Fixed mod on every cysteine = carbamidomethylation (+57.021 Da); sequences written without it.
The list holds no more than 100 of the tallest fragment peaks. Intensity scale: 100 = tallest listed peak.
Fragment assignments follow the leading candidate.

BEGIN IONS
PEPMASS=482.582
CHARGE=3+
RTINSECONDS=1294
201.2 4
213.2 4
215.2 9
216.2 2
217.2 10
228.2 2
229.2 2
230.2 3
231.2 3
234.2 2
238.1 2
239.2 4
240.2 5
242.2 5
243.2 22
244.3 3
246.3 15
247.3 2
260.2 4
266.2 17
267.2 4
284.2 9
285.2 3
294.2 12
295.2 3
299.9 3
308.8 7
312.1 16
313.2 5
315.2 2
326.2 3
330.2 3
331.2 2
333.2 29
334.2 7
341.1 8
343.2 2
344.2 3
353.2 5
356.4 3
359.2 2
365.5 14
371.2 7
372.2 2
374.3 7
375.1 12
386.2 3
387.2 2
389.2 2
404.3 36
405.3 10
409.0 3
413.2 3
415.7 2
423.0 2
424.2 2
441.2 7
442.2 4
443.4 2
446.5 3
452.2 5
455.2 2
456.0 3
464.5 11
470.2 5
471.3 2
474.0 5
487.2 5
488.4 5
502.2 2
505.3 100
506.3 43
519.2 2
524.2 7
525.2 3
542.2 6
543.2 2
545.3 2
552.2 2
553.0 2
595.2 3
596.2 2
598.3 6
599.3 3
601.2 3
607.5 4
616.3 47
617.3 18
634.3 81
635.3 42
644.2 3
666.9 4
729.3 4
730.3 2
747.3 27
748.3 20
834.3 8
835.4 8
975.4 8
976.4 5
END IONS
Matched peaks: y3 +PMK at 375.1 | y9 at 975.4 | y11^2+ +QK at 616.3 | b2 +LT at 215.2 | y9 13C at 976.4
Sequence: LTQKPSSDDVPMK
Estimated probability: 90%
Chemical formula: C61H104N16O22S
Calculated monoisotopic mass: 1444.7232 Da
Bond coverage: 3 of 12
Order not fixed by the main ion series: L1-T2, Q3-K4, P5-V10, P11-K13

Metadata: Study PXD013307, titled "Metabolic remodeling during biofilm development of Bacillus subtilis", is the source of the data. Organism of origin: Bacillus subtilis subsp. subtilis NCIB 3610 = ATCC 6051 = DSM 10. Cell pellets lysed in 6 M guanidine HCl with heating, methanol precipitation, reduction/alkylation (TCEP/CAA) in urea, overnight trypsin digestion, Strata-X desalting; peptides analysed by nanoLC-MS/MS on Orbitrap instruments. Experimental condition: strain: NCIB 3610; material: pellicle biofilm cells; time: 32 h. The proteins were cleaved with trypsin. How were the ions fragmented? By HCD. Low-resolution MS/MS; allow 0.5 m/z on fragment masses.